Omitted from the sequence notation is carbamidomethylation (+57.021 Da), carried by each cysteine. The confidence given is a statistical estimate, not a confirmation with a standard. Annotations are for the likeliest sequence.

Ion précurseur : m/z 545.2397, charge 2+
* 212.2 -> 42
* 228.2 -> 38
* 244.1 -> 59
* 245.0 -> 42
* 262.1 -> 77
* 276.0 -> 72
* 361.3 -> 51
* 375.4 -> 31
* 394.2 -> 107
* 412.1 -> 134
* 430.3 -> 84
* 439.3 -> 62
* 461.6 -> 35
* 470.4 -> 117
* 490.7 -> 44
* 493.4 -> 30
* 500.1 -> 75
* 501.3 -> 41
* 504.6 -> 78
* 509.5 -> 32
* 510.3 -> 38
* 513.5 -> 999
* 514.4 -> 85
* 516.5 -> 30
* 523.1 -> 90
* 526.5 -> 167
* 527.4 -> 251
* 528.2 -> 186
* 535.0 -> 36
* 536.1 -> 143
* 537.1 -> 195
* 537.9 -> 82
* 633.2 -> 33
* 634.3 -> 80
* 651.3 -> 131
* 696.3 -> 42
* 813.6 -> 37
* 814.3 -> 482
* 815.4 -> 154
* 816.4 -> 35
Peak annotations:
mz,ion
814.3,y6
815.4,y6 M+1
536.1,precursor-H2O²⁺
651.3,y5
394.2,y3
523.1,y4
634.3,y5-NH3
262.1,y4²⁺
276.0,b2
439.3,b3
696.3,b5
633.2,y5-H2O
Proposed sequence: M(+15.99)KYQECSK - confident
Modifications: oxidation on M1 | Elemental formula: C44H72N12O16S2 | Precursor mass error: +1.6 ppm | From protein: Serine/threonine-protein phosphatase 5 (Ppp5c, Q60676) | Residues: 134-141 | Species: Mus musculus

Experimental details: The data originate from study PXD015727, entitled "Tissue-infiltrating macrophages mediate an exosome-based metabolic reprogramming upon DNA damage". Organism of origin: Mus musculus. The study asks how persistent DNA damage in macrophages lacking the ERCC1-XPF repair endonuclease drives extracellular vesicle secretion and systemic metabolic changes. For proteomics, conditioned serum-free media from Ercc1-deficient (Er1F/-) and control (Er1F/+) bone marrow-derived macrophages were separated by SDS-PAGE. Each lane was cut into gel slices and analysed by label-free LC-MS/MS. Conditions of this sample: run type: fraction series; material: bone marrow-derived macrophage conditioned medium; medium: serum-free medium; time: 24 hours culture; extract: SDS-PAGE gel slices, in-gel trypsin digest. Digestion protease: trypsin. Measurements were performed with LTQ Orbitrap as the instrument. The fragment scans are low resolution (about ±0.5 m/z).